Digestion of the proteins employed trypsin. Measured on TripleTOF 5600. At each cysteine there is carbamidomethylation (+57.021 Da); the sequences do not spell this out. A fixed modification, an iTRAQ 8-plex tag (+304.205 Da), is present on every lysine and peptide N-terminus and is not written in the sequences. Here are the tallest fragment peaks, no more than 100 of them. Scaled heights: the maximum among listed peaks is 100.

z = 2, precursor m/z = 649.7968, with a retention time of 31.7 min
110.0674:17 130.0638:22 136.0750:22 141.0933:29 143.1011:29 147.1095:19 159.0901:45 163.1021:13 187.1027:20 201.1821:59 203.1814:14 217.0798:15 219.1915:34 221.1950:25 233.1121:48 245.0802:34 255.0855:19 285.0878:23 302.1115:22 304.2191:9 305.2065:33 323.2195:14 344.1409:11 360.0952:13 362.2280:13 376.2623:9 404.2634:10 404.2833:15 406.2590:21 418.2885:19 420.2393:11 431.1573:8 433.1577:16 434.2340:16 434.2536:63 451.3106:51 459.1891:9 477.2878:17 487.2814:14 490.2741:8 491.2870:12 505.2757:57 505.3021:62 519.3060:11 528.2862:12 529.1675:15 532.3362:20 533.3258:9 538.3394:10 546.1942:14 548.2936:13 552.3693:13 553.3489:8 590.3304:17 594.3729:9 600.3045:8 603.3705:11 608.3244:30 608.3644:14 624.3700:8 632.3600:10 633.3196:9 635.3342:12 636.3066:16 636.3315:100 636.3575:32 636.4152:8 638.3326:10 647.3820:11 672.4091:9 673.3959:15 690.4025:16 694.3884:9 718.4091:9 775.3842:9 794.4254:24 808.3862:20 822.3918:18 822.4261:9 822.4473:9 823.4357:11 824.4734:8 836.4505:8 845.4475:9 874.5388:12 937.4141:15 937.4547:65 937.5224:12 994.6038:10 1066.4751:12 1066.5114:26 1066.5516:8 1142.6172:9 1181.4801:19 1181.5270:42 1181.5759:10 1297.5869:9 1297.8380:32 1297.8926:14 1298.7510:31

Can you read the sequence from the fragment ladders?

Given a precursor m/z of 649.7968 and a charge of 2+, the neutral mass equals 1297.579 Da.

Starting from a proton (1.007), the b series reads from the N-terminus:
b1 434.2536: +433.2463 = E with the terminal +304.21
b2 505.3021: +71.0485 = A
b3 636.3315: +131.0294 = M
b4 822.4261: +186.0946 = W
b5 937.4547: +115.0286 = D
b7 1181.5270: +244.0723 = a gap that could be D + E, or M(+15.99) + P
What is left from the last b ion to MH+ less water: 99.05 = V

Combined: EAMWD<244.0723>V. These steps give only the mass of each gap.

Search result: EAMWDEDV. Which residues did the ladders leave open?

- ED: calculated 244.070, observed 244.0723
Total: 1297.580 Da calculated, 1297.579 Da from the precursor.

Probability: 0.99
Annotated peaks:
159.0901  imm(W)
233.1121  y2
344.1409  y3-H2O
406.2590  a1
431.1573  WDE internal
433.1577  MWD internal
434.2536  b1
487.2814  b2-H2O
505.3021  b2
636.3315  b3
794.4254  a4
822.4261  b4
937.4547  b5
1066.4751  b6
1181.5270  b7